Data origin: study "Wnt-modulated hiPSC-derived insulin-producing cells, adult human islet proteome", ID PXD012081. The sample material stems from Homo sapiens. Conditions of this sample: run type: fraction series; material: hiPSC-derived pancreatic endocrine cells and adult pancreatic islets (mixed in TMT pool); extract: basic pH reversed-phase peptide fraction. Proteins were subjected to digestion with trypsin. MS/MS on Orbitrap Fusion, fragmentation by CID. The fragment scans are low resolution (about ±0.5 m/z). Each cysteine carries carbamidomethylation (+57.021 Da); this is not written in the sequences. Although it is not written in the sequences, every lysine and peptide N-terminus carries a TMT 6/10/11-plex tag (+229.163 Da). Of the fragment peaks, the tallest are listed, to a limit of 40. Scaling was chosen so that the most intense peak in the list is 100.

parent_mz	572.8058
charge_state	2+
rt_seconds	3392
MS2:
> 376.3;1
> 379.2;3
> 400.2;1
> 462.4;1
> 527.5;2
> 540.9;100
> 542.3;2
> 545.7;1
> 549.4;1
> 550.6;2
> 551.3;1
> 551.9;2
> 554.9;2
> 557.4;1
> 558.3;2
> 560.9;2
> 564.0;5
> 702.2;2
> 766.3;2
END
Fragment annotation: 379.2 is y3 +GFR, 564.0 is precursor-H2O++
Assignment: LFM(ox)EGFR (prob. 60%)